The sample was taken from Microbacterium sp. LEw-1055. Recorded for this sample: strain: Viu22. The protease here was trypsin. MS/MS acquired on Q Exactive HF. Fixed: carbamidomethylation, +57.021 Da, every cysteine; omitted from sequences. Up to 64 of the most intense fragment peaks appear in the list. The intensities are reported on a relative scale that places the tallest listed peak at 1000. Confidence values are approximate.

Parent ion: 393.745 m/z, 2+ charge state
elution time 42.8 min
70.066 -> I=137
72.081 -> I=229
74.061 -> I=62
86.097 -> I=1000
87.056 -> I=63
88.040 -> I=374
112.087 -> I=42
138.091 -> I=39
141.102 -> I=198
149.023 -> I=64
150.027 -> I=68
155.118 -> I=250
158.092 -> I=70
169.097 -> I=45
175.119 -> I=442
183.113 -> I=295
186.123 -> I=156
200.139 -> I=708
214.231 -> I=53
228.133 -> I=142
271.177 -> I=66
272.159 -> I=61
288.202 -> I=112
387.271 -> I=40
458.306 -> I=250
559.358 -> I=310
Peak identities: imm. L/I at 86.10, a(2) at 200.14, y(1) at 175.12, y(5) at 559.36, y(4) at 458.31, imm. V at 72.08, b(2) at 228.13, y(2) at 288.20, y(1)-NH3 at 158.09, y(2)-NH3 at 271.18, a(1) at 87.06, imm. T at 74.06, internal-TAV at 272.16, imm. R-NH3 at 112.09, y(3) at 387.27
Top candidate: NLTAVLR (confidence 99%)
Elemental formula: C34H63N11O10; Theoretical neutral mass: 785.4759 Da; Intensity explained: 68%; Backbone bonds with an ion: 5 of 6; Observed mass: 785.475 Da; Order not fixed by the main ion series: N1-L2